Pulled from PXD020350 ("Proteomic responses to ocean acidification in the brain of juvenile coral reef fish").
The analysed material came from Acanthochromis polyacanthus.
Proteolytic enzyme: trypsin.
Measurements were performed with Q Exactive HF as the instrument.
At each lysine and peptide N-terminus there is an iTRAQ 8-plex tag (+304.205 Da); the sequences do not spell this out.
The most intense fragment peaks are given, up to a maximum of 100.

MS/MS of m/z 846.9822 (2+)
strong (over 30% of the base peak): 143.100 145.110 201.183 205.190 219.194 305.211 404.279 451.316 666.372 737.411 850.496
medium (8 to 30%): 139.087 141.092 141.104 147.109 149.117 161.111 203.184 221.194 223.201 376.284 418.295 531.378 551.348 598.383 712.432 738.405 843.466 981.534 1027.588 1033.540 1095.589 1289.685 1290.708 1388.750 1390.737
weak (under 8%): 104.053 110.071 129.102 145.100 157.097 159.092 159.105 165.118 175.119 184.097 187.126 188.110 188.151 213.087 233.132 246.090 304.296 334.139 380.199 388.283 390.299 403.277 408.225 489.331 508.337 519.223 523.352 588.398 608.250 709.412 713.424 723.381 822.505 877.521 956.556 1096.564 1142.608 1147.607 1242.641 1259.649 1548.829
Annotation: 451.32 (y1) | 598.38 (y2) | 712.43 (y3) | 843.47 (y4) | 956.56 (y5) | 1027.59 (y6) | 1142.61 (y7) | 1289.69 (y8) | 404.28 (b1) | 551.35 (b2) | 666.37 (b3) | 737.41 (b4) | 850.50 (b5) | 981.53 (b6) | 1095.59 (b7) | 1242.64 (b8) | 376.28 (a1) | 523.35 (a2) | 709.41 (a4) | 822.51 (a5) | 334.14 (internal-FDA) | 104.05 (imm. M) | 305.21 (tag ion)
Peptide candidates:
* VFDAIMNFK (very high)
PTMs: only the fixed ones
Elemental formula: C65[13C]14H125N17[15N]2O19S
Calculated monoisotopic mass: 1691.9530 Da
Precursor error: -1.9 ppm
Bond coverage: 8 of 8
Neutral mass: 1691.950 Da
Stretches of unproven order: none